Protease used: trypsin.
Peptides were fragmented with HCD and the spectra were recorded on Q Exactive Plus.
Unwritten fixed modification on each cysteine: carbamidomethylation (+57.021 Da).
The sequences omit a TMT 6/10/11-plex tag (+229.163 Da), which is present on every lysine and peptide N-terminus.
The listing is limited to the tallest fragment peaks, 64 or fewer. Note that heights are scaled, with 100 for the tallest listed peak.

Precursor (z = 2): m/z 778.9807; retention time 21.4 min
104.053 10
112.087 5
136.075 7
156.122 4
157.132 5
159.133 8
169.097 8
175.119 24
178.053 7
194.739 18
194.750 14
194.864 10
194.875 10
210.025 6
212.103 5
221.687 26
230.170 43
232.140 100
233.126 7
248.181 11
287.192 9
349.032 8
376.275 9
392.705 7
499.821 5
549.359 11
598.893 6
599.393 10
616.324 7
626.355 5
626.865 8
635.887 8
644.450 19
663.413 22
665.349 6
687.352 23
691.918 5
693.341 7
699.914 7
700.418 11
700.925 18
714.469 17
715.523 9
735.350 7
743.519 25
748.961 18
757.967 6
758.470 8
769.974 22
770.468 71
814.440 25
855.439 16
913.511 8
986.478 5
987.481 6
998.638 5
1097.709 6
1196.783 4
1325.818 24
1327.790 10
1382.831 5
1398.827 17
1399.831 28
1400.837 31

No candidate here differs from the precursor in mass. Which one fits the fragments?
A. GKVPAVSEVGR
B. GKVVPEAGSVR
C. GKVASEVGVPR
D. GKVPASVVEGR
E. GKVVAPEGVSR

D. Matched b and y ions per candidate: 14 for A, 9 for B, 9 for C, 18 for D and 9 for E.

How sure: confident
Labelled peaks: imm R-NH3 at 112.087, int(PA) at 169.097, y1 at 175.119, whole tag at 230.170, y2 at 232.140, b1 at 287.192, b6^2+ at 499.821, b7^2+ at 549.359, b8^2+ at 598.893, y10^2+ at 635.887, b2 at 644.450, b9^2+ at 663.413, b10^2+ at 691.918, a3 at 715.523, b3 at 743.519, parent-H2O^2+ at 769.974, parent-NH3^2+ at 770.468, y8 at 814.440, y9 at 913.511, b6 at 998.638, b7 at 1097.709, b8 at 1196.783, b9 at 1325.818, b10 at 1382.831